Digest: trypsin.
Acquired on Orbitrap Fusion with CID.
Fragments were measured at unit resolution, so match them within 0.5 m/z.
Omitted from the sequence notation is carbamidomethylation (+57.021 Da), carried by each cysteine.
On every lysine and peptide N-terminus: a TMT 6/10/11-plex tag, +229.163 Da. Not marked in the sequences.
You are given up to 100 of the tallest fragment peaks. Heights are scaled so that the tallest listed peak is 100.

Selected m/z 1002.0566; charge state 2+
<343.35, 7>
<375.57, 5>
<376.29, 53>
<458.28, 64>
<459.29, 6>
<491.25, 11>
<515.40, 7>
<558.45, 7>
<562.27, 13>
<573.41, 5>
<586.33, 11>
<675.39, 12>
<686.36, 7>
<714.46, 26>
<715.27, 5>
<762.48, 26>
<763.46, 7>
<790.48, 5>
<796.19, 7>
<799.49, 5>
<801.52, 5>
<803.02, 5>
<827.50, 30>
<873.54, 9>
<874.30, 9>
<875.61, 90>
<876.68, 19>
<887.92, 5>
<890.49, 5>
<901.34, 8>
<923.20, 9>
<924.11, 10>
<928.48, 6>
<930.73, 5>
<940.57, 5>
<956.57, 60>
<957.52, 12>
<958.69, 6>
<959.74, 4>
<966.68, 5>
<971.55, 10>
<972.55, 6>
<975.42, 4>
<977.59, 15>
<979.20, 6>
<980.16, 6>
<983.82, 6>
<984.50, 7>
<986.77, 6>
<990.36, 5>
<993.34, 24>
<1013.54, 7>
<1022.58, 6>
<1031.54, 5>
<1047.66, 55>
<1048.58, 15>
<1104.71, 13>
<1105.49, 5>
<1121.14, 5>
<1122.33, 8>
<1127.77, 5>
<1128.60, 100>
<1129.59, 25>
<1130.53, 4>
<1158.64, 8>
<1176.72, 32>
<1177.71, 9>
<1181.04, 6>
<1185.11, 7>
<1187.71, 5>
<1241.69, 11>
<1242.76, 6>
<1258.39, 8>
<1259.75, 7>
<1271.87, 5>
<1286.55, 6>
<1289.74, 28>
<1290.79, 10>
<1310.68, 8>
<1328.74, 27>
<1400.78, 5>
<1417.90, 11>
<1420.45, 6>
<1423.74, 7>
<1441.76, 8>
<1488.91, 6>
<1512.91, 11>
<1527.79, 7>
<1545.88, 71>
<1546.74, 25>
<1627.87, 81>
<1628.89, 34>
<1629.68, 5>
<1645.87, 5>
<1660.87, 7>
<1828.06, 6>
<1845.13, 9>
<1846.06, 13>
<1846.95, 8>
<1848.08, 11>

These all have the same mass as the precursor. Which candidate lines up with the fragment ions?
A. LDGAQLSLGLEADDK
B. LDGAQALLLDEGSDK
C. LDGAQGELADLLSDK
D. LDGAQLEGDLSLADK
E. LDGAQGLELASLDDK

D (LDGAQLEGDLSLADK). How many b and y ions match? 16 for A, 15 for B, 16 for C, 28 for D and 16 for E.

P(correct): 99%
Peaks accounted for: b1 = 343.35; y1 = 376.29; b2 = 458.28; b2 iso1 = 459.29; y2 = 491.25; b3 = 515.40; a4 = 558.45; y3 = 562.27; b4 = 586.33; y4 = 675.39; a5 = 686.36; b5 = 714.46; b5 iso1 = 715.27; y5 = 762.48; y5 iso1 = 763.46; a6 = 799.49; b6 = 827.50; y6 = 875.61; y6 iso1 = 876.68; b7 = 956.57; b7 iso1 = 957.52; precursor-H2O++ = 993.34; b8 = 1013.54; y8 = 1047.66; y8 iso1 = 1048.58; b9 = 1128.60; b9 iso1 = 1129.59; y9-H2O = 1158.64; y9 = 1176.72; y9 iso1 = 1177.71; b10 = 1241.69; b10 iso1 = 1242.76; y10-H2O = 1271.87; y10 = 1289.74; y10 iso1 = 1290.79; b11-H2O = 1310.68; b11 = 1328.74; y11-NH3 = 1400.78; y11 = 1417.90; b12-H2O = 1423.74; b12 = 1441.76; y12 = 1488.91; b13 = 1512.91; y13-H2O = 1527.79; y13 = 1545.88; y13 iso1 = 1546.74; b14 = 1627.87; b14 iso1 = 1628.89; y14 = 1660.87